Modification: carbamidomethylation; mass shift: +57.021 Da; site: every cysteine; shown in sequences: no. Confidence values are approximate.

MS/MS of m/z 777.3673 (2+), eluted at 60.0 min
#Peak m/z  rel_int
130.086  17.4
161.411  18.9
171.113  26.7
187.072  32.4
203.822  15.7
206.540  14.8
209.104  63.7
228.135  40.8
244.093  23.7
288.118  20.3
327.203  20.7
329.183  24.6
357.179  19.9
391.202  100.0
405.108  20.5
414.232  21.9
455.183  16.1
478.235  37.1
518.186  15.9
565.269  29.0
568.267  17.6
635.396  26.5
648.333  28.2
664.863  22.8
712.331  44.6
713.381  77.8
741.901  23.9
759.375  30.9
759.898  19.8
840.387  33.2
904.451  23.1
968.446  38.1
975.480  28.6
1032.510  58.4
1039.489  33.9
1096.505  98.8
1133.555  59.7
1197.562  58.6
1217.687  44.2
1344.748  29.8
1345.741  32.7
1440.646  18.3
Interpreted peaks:
m/z 391.20: y3
m/z 478.24: y4
m/z 565.27: y5
m/z 712.33: y6
m/z 840.39: y7
m/z 968.45: y8
m/z 1039.49: y9
m/z 1096.51: y10
m/z 1197.56: y11
m/z 1440.65: y14
m/z 171.11: b2
m/z 228.14: b3
m/z 357.18: b4
m/z 130.09: y1-NH3
m/z 327.20: y3-CH4SO
m/z 414.23: y4-CH4SO
m/z 648.33: y6-CH4SO
m/z 904.45: y8-CH4SO
m/z 1032.51: y10-CH4SO
m/z 1133.56: y11-CH4SO
m/z 568.27: b7-H2O
m/z 329.18: a4
m/z 187.07: internal-GE
m/z 244.09: internal-GGE
m/z 288.12: internal-GET
Putative peptide: LGGETGAQQFSSPM(+15.99)K
Certainty: 99%
PTMs: oxidation on M14
Chemical formula: C65H104N18O24S
Calculated mass: 1552.7192 Da
From protein: Mitochondrial inner membrane protein OXA1 (OXA1, P39952)
Residues: 263-277
Species: Saccharomyces cerevisiae
Observed mass: 1552.720 Da

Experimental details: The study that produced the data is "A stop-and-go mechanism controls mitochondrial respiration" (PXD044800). The biological source of the sample is Saccharomyces cerevisiae. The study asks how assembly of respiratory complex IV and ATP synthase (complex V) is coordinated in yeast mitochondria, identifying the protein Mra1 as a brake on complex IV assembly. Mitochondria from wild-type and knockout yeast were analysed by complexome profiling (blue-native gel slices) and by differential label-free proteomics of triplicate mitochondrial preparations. Sample details: material: mitochondria. The proteins had been digested by trypsin. The instrument was Orbitrap Exploris 480.